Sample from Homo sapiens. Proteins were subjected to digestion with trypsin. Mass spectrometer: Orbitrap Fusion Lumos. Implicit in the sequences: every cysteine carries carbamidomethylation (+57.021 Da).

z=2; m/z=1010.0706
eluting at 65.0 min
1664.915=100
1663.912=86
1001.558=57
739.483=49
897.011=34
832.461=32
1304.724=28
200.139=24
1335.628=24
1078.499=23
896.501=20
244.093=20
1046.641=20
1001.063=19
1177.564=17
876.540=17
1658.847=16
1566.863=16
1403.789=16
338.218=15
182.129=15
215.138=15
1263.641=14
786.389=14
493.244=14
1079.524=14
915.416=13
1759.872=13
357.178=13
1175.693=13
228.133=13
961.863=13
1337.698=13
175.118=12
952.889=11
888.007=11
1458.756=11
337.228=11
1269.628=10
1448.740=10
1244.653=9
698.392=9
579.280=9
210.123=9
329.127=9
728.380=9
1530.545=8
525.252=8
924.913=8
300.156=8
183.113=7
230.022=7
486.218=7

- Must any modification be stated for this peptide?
  Negative.

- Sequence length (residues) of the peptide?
  Residue count: 17.

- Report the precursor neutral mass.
  The neutral mass is 2018.127 Da, from (m/z − 1.00728) × 2.

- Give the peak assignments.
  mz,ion
175.12,y1
200.14,a2
210.12,b2-H2O
228.13,b2
300.16,internal-EGL
338.22,b3-H2O
698.39,b6-NH3
739.48,y6
832.46,y14++
876.54,y7
888.01,y15-NH3++
896.50,y15++
897.01,y15++ iso1
1001.06,parent-H2O++
1001.56,parent-NH3++
1046.64,y9
1175.69,y10
1263.64,b11-NH3
1304.72,y11
1403.79,y12
1566.86,y13
1663.91,y14
1664.92,y14 iso1

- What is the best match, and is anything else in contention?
  #1 QVKPYVEEGLHPQIIIR [0.99]
Likely also present: GADINAPDKHHITPLLSAVYEGHVSCVK (3+, m/z 1010.18): b3 244.09, b4 357.18, y4 493.24, y7 786.39, y9 1078.50, y10 1177.56, b12 1269.63, y12 1335.63, y15 1658.85